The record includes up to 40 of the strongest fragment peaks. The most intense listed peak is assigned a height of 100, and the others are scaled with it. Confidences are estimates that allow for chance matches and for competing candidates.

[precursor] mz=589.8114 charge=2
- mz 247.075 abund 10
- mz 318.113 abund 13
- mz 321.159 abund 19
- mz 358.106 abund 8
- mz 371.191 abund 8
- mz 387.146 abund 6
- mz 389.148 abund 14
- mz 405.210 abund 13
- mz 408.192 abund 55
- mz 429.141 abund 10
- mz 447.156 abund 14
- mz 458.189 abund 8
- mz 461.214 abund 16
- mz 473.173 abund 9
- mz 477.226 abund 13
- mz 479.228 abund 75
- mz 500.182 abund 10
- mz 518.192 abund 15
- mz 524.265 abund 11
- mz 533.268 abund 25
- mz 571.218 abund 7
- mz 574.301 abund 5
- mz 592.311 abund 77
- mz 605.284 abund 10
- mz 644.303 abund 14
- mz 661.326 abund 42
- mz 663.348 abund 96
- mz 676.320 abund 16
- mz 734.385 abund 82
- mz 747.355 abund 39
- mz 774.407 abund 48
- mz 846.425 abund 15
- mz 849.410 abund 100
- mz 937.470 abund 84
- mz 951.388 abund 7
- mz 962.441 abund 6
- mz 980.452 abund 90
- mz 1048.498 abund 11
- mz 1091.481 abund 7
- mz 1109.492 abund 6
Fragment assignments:
533.268	y_4
661.326	y_5 +Q
937.470	y_7 +YL
405.210	b_3 +LQY
774.407	b_6 +LQQ
644.303	y_5-NH3
1048.498	y_8-NH3
524.265	y_8-H2O^2+
Sequences that fit:
1. LQYLQQETR (99%)
Theoretical neutral mass: 1177.6091 Da; Bonds covered: 5 of 8; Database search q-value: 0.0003; From protein: cGMP-dependent 3',5'-cyclic phosphodiesterase (PDE2A, O00408); Protein positions: 250-258; Observed mass: 1177.608 Da; Termini: one end was not made by the enzyme

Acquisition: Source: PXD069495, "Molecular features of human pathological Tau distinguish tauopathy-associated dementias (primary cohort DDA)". Sample: Homo sapiens. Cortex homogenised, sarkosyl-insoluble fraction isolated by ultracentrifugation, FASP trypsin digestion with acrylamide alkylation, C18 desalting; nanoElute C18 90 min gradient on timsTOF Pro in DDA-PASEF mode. Proteins were proteolysed with trypsin. Analysis was carried out on timsTOF Pro.